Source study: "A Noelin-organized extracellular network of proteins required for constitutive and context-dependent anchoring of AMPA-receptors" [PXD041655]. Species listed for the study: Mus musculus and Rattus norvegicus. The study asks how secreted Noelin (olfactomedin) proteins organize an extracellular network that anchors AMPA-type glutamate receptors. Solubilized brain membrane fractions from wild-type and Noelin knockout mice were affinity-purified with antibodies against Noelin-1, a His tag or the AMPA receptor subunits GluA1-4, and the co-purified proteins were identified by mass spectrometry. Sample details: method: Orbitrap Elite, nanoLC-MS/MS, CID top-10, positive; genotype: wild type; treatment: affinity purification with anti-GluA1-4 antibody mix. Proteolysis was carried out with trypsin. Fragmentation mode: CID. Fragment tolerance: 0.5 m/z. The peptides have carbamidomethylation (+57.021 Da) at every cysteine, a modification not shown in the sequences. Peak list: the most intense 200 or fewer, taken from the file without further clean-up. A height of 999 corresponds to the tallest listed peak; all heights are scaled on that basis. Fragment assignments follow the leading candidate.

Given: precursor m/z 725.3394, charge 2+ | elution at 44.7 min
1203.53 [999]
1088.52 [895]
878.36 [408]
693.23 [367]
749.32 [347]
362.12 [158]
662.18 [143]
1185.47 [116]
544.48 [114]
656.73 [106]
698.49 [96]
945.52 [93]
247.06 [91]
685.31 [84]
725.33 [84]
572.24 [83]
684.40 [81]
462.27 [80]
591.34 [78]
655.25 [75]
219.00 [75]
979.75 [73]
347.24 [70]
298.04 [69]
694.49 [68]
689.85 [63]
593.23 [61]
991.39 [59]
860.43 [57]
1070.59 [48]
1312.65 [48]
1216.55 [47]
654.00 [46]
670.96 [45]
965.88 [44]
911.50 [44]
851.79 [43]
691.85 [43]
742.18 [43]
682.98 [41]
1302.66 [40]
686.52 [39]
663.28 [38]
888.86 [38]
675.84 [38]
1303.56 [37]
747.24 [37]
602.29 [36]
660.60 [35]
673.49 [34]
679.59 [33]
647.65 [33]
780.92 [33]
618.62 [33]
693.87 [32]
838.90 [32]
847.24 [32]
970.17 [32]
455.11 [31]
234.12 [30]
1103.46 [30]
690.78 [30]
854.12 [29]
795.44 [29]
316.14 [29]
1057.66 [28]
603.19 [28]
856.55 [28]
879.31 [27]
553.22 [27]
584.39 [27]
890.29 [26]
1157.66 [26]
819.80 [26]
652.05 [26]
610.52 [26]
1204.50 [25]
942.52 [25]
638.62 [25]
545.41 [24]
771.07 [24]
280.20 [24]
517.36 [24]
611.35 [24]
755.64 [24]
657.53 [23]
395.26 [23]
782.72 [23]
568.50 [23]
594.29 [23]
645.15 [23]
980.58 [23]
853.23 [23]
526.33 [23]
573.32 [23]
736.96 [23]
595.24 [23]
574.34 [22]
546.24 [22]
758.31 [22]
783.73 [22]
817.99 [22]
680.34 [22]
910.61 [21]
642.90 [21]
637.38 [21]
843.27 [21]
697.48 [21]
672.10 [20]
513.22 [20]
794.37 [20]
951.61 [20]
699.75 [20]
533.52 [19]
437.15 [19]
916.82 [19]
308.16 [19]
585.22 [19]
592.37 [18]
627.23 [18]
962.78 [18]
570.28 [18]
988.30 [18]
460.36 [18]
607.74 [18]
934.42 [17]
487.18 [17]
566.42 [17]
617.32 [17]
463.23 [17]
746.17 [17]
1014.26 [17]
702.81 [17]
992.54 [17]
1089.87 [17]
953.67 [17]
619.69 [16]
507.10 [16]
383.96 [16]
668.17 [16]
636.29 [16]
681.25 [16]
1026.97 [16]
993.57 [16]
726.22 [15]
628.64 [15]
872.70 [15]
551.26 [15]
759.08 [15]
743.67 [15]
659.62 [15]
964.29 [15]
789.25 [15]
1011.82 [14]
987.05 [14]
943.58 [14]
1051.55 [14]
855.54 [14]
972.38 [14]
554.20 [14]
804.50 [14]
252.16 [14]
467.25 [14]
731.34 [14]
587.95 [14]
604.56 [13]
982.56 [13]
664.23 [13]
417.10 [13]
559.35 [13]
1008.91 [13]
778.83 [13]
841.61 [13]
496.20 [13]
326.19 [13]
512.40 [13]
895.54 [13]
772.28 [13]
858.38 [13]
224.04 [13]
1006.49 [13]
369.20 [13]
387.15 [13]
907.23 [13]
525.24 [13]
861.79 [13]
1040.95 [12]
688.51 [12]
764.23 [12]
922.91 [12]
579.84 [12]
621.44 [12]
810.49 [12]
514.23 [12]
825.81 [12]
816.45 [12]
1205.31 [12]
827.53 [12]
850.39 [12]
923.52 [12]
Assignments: a2 at 219.00, y2 at 234.12, b2 at 247.06, y3 at 347.24, b3 at 362.12, y4 at 462.27, y4 iso1 at 463.23, b5 at 572.24, y5 at 591.34, y5 iso1 at 592.37, y6 at 662.18, y6 iso1 at 663.28, y7 at 749.32, y8-H2O at 860.43, y8 at 878.36, y8 iso1 at 879.31, y9 at 991.39, y9 iso1 at 992.54, y10-H2O at 1070.59, y10 at 1088.52, b10 at 1103.46, y11-H2O at 1185.47, y11 at 1203.53, y11 iso1 at 1204.50, b11 at 1216.55, y12 at 1302.66
Best candidate: M(+15.99)VS(+27.99)PIESAEDLSK
Match confidence: 90%
Competing matches: nothing close
Modified residues: oxidation on M1 and formylation on S3; Error: -4.3 ppm; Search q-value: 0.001; Precursor neutral mass: 1448.664 Da